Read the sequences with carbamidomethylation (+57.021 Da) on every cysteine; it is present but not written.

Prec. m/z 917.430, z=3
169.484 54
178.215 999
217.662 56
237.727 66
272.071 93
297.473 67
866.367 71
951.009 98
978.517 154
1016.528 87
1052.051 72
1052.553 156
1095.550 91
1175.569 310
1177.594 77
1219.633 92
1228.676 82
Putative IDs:
1. (-17.03)-QCSDSSAMESLTK(+114.04)HLFAILGGSEGK, probability 0.90
Modifications: cyclisation to pyroglutamate on the N-terminus and a diglycine remnant of ubiquitin on K13; Calculated mass: 2749.2687 Da; Matched intensity: 32%; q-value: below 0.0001; Protein match: Stalled ribosome sensor GCN1 (GCN1, Q92616); Position in protein: 328-352; Protein's organism: Homo sapiens; Neutral mass: 2749.268 Da; Order not shown by the fragments: Q1-C2, S3-S5, E9-K13, H14-L15, F16-K25
Peak labels: 978.517 [y10], 1228.676 [y12], 951.009 [y17 2+], 1016.528 [y18 2+], 1052.051 [y19 2+], 1095.550 [y20 2+], 272.071 [b2], 1052.553 [y19 2+ M+1]

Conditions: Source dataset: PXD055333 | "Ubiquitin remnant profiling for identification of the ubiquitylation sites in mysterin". Species sampled: Homo sapiens. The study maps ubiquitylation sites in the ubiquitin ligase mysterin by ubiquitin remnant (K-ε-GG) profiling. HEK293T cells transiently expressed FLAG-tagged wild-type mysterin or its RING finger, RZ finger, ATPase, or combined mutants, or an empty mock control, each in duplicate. Sample details: strain: HEK293T; material: cells; genotype: mysterin RING finger mutant (H4014N) overexpression; extract: K-ε-GG ubiquitin remnant peptide enrichment. Proteolysis was carried out with trypsin. MS instrument: Orbitrap Fusion Lumos | fragmentation: HCD.